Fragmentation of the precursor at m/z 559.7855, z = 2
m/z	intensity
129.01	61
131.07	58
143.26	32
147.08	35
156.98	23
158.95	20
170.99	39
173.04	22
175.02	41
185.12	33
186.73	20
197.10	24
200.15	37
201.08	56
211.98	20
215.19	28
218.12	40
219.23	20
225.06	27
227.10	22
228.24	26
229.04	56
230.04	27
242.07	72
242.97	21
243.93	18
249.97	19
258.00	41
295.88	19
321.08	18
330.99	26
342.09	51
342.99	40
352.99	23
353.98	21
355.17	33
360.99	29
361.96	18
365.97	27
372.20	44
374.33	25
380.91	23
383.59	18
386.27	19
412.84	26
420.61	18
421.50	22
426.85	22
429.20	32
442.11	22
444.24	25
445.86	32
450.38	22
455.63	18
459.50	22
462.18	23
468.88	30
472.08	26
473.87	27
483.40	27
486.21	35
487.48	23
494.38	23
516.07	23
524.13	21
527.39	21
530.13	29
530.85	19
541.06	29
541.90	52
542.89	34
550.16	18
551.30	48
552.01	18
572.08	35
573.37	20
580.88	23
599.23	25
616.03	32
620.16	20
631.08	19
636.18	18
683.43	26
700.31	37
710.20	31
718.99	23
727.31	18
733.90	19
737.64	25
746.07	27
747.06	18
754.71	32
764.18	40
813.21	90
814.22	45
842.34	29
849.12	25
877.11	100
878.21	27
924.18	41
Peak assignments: y1-H2O (156.98), y1 (175.02), b2-NH3 (225.06), b2 (242.07), b3 (355.17), y3 (360.99), y5 (636.18), y6 (764.18), y7 (877.11), y7 13C (878.21)
Top hit: IQLQQM[Oxidation]GER, 90%
Elemental formula: C45H79N15O16S
Theoretical neutral mass: 1117.5550 Da
Share of listed intensity explained: 14%
From protein: Nesprin-1 (SYNE1, Q8NF91)
Residues: 7834-7842
Order taken from the database: I1-Q2, Q5-M6, G7-E8

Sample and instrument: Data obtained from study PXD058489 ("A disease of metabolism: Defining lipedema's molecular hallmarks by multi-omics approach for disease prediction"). Organism: Homo sapiens. Conditions of this sample: run type: fraction series; material: subcutaneous adipose tissue; fraction: gel slice 1. The proteins underwent trypsin digestion. The mass spectrometer used for acquisition was Orbitrap Fusion Lumos. Fragment m/z values are accurate only to about 0.5.